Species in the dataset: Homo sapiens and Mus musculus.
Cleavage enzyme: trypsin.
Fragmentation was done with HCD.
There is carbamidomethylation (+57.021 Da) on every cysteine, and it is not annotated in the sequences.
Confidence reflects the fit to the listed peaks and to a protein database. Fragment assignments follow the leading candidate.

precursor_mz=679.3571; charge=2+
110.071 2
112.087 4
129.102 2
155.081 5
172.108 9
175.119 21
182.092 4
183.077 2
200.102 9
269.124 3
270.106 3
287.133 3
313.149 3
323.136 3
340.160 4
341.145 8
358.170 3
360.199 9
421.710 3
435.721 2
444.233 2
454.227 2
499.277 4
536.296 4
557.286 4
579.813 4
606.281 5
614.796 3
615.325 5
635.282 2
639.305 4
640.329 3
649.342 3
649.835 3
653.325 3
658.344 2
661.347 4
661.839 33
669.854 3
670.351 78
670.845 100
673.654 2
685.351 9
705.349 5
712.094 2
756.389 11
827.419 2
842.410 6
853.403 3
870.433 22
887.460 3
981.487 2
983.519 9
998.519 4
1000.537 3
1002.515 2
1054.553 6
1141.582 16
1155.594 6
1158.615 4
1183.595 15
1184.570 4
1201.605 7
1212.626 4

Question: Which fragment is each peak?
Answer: 670.845 p-17^2+, 670.351 p-18^2+, 870.433 y7-17, 175.119 y1, 1141.582 y10-17, 1183.595 b11, 756.389 y6-17, 983.519 y8-17, 200.102 b2, 172.108 a2, 360.199 y3, 685.351 y5-17, 341.145 b4-17, 842.410 b8, 1054.553 y9-17, 1155.594 a11, 615.325 y11^2+, 579.813 y10^2+, 1158.615 y10, 998.519 b9, 182.092 b2-18, 340.160 b4-18, 112.087 imm(R-17), 1212.626 y11-17, 499.277 y4-17, 536.296 y9^2+, 639.305 b7-17, 287.133 b3, 887.460 y7, 358.170 b4, 270.106 b3-17, 1000.537 y8, 269.124 b3-18, 981.487 b9-17, 183.077 b2-17, 454.227 b5-17, 444.233 y7^2+, 435.721 y7-17^2+

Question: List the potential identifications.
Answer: {"QASALNAWRGQR": "99%"}

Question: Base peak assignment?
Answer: m/z 670.845 is labelled p-17^2+, which refers to the whole peptide after loss of ammonia.

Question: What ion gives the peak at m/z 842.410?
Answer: mz=842.410; ion=b8; description=the first 8 residues (QASALNAW), charge 1+